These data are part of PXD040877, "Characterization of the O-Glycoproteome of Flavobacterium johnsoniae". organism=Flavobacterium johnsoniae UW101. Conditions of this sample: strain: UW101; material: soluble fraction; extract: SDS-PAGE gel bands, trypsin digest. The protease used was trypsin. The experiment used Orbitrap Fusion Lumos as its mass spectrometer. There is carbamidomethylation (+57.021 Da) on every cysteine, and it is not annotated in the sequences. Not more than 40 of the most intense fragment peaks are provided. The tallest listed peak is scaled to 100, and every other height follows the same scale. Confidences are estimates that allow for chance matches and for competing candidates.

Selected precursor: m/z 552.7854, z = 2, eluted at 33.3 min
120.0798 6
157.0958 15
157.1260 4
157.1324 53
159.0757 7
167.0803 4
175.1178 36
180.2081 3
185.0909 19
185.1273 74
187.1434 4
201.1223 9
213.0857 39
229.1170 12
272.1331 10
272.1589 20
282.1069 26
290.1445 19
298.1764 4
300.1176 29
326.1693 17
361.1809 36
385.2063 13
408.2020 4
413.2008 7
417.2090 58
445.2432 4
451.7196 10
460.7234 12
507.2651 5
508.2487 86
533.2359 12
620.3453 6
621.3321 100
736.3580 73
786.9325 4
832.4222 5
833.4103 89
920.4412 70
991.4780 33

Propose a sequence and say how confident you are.
LASPDIFAN(deam)R
Est. probability: 99%
Next best: n/a

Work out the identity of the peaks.
y1 175.1178
y2 290.1445
y3 361.1809
y4 508.2487
y5 621.3321
y6 736.3580
y7 833.4103
y7²⁺ 417.2090
y8 920.4412
y8²⁺ 460.7234
y9 991.4780
b2 185.1273
b3 272.1589
y2-H2O 272.1331
y7-H2O²⁺ 408.2020
y8-H2O²⁺ 451.7196
a2 157.1324
int(SP-CO) 157.0958
int(AS) 159.0757
int(SP-H2O) 167.0803
int(SP) 185.0909
int(DI-CO) 201.1223
int(PD) 213.0857
int(DI) 229.1170
int(SPD-H2O) 282.1069
int(SPD) 300.1176
int(PDI) 326.1693
int(SPDI) 413.2008
immonium F 120.0798

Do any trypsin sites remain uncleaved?
Missed sites: 0.

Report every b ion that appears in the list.
b2 and b3.

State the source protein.
Multifunctional fusion protein (secDF, A5FHP4), residues 145 to 154.

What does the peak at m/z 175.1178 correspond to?
The ion y1 accounts for m/z 175.1178: the last residue (R), charge 1+.